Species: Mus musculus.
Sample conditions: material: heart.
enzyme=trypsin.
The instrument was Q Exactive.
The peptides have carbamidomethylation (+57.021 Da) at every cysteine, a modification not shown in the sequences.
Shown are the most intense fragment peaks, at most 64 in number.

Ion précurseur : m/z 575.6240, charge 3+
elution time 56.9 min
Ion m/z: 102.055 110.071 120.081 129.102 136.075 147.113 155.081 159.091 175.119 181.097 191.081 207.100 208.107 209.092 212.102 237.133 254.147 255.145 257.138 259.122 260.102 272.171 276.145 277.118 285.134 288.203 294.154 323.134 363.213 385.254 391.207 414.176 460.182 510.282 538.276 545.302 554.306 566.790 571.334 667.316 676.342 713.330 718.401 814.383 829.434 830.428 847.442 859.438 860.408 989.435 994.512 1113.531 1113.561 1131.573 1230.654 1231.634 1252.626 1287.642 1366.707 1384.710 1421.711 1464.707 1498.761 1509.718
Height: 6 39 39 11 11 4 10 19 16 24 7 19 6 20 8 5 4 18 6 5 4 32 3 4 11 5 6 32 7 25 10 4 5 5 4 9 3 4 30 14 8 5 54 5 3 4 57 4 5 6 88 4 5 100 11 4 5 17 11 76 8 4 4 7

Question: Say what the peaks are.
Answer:
- y1+ +R, 175.119
- y2+ +P, 272.171
- y3+ +L, 385.254
- y4+ +W, 571.334
- y5+ +F, 718.401
- y6+ +E, 847.442
- y7+ +F, 994.512
- y8+ +H, 1131.573
- y11+ +PGV, 1384.710
- y12+ +N, 1498.761
- y2-NH3+, 255.145
- y4-NH3+, 554.306
- y6-H2O+, 829.434
- y6-NH3+, 830.428
- y8-H2O+, 1113.561
- y11-H2O+, 1366.707
- b2-H2O+, 209.092
- b3-H2O+, 323.134
- b7-H2O+, 713.330
- b8-H2O+, 860.408
- b9-H2O+, 989.435
- a1+, 102.055
- internal-PG, 155.081
- internal-PN, 212.102
- internal-VH, 237.133
- internal-PGV, 254.147
- internal-HF-CO, 257.138
- internal-FE, 277.118
- internal-HF, 285.134
- internal-GVH, 294.154
- internal-PGVH, 391.207
- internal-HFE, 414.176
- internal-PGVHF, 538.276
- internal-PGVHFE, 667.316
- imm H, 110.071
- imm F, 120.081
- imm W, 159.091

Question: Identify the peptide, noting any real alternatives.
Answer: EPNPGVHFEFWLPR
Conf.: 99%

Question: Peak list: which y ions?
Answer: y1, y2, y3, y4, y5, y6, y7, y8, y11 and y12.

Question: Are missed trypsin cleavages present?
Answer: None present.

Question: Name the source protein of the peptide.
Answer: ADAMTS-like 5 (Adamtsl5, D3Z689), residues 300 to 313.